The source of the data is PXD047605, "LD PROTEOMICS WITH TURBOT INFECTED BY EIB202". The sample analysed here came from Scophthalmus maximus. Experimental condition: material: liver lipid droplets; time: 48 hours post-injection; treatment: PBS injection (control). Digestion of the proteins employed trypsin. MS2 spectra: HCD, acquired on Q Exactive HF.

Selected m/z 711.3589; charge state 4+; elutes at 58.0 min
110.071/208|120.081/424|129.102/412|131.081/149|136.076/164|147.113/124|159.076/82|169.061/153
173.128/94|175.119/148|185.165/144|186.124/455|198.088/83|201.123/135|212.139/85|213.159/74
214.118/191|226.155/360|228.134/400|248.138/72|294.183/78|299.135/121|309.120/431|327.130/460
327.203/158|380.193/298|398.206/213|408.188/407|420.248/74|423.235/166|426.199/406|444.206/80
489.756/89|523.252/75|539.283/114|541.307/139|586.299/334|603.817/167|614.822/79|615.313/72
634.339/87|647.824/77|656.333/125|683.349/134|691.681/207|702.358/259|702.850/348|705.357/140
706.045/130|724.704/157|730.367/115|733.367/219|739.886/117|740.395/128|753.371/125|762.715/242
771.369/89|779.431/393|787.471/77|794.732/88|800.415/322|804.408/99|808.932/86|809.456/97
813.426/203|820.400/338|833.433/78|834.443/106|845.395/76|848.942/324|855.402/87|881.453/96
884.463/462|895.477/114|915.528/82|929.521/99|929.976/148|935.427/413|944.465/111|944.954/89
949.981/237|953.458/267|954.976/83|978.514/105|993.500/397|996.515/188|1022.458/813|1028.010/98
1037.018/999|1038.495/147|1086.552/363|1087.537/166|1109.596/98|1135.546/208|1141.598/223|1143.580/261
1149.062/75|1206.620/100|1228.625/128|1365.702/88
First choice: EGGTVINVSSMAAFLHSPHQPVYTATK [confident, 99%]
Modifications: none
Theoretical neutral mass: 2841.4120 Da
Intensity explained: 52%
Cleavages seen: 17 of 26
Measured neutral mass: 2841.406 Da
Annotation: 1037.02: y19^2+; 884.46: y16^2+; 327.13: b4-18; 186.12: int NV-28; 120.08: immonium F; 129.10: y1-18; 426.20: b5-18; 228.13: int IN; 993.50: y18^2+; 779.43: y7; 1086.55: y20^2+; 848.94: y15^2+; 800.42: y22^3+; 1143.58: y21^2+; 762.72: y21^3+; 949.98: y17^2+; 1141.60: y10; 110.07: immonium H; 691.68: y19^3+; 813.43: y14^2+; 214.12: int NV; 136.08: immonium Y; 327.20: int VIN; 724.70: y20^3+; 169.06: b2-18; 185.17: int VI-28; 201.12: int TV; 683.35: y12^2+; 1228.63: y11; 753.37: b8-17; 147.11: y1; 739.89: y13^2+; 539.28: b6-18; 944.47: b10; 804.41: y14-18^2+; 1028.01: y19-18^2+; 173.13: int TV-28; 1365.70: y12; 159.08: a2; 444.21: b5; 614.82: y11^2+; 833.43: y23^3+; 420.25: y4; 213.16: int VI